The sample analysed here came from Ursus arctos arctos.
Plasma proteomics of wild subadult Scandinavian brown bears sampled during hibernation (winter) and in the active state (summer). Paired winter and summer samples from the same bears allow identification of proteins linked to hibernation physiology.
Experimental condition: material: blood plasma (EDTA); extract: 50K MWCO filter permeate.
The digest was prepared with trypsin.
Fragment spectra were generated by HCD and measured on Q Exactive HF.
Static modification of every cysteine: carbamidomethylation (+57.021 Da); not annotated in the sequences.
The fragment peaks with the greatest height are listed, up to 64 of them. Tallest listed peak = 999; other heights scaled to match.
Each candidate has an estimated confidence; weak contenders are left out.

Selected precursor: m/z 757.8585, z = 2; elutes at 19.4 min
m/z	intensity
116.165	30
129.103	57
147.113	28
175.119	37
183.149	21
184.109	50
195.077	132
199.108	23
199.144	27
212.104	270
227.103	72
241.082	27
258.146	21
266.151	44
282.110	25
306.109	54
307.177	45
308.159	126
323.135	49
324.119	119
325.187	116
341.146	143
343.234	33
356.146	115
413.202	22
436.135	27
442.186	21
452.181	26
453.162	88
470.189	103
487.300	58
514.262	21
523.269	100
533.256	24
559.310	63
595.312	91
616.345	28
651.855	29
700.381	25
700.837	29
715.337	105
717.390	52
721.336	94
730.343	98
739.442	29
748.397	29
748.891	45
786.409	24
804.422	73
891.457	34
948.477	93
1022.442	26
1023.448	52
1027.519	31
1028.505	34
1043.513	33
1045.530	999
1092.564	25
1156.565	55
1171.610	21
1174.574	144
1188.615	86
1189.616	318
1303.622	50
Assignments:
175.119,y1
184.109,a2
195.077,b2-NH3
199.108,internal PE-CO
212.104,b2
227.103,internal PE
323.135,b3-H2O
324.119,b3-NH3
341.146,b3
356.146,internal PEE
452.181,b4-H2O
453.162,b4-NH3
470.189,b4
487.300,y4
514.262,y10-H2O++
523.269,y10++
616.345,y5
700.837,y13++
717.390,y6
786.409,y7-H2O
804.422,y7
891.457,y8
948.477,y9
1027.519,y10-H2O
1028.505,y10-NH3
1045.530,y10
1156.565,y11-H2O
1174.574,y11
1303.622,y12
Plausible peptides:
* NPEEPGSSTEAQIR	99%
PTMs: none
Molecular formula: C61H99N19O26
Matched intensity: 61%
Measured neutral mass: 1513.702 Da